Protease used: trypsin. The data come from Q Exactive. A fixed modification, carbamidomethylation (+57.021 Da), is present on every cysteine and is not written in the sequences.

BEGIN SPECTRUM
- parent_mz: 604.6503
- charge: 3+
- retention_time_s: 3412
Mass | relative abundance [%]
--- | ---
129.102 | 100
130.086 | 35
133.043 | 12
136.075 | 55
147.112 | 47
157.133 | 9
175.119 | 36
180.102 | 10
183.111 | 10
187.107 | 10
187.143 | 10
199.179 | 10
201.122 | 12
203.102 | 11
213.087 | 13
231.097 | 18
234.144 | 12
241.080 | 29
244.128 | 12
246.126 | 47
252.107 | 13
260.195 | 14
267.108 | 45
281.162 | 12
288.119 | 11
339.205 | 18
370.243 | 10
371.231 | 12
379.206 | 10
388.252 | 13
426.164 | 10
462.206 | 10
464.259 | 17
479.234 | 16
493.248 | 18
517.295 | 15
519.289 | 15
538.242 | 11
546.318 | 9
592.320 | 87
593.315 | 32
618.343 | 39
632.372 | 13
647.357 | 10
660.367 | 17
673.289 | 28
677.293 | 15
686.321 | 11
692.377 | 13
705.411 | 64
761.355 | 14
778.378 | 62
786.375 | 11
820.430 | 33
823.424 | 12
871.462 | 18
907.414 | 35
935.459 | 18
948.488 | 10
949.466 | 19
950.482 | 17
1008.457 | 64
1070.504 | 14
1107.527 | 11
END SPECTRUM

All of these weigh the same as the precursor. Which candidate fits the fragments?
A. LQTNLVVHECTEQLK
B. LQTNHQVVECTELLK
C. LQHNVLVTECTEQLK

Answer: C
A count of matched b and y ions gives 7 for A, 3 for B and 12 for C.

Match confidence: 0.99
Interpreted peaks: 129.102 y1-H2O; 130.086 y1-NH3; 133.043 imm C(cam); 147.112 y1; 260.195 y2; 370.243 y3-H2O; 371.231 y3-NH3; 379.206 b3; 388.252 y3; 464.259 int HNVL; 479.234 int QHNV; 493.248 b4; 517.295 y4; 592.320 b5; 618.343 y5; 778.378 y6; 907.414 y7; 1008.457 y8; 1107.527 y9